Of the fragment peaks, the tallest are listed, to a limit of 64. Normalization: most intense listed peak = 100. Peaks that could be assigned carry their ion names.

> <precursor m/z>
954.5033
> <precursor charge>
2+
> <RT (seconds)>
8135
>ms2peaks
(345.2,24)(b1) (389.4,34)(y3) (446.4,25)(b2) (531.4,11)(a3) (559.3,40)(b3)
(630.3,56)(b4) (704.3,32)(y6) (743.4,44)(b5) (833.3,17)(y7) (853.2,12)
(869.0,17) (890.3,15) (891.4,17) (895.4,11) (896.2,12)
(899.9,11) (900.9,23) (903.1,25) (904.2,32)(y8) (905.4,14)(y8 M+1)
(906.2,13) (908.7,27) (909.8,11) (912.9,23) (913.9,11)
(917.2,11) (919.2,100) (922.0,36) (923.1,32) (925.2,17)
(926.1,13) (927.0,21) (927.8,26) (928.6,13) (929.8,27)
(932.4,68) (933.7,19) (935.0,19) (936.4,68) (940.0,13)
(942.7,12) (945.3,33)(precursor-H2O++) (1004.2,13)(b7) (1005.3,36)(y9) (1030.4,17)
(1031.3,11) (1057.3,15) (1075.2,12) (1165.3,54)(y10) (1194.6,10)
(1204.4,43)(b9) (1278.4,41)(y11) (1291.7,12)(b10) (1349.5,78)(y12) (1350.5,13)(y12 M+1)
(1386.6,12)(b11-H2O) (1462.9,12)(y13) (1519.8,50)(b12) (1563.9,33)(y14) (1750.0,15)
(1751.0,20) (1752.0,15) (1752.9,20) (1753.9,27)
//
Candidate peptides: {"(+229.16)-DTIALC(+57.02)TAESIDTLR": "very strong, 99%"}
Monoisotopic mass: 1906.9873 Da | Species: Homo sapiens | Neutral mass: 1906.992 Da

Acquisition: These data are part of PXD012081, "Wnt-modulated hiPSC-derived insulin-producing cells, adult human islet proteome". The biological source of the sample is Homo sapiens. Experimental condition: run type: fraction series; material: hiPSC-derived pancreatic endocrine cells and adult pancreatic islets (mixed in TMT pool); extract: basic pH reversed-phase peptide fraction. The peptides result from digestion with trypsin. Setup: Orbitrap Fusion, CID. The fragment scans are low resolution (about ±0.5 m/z).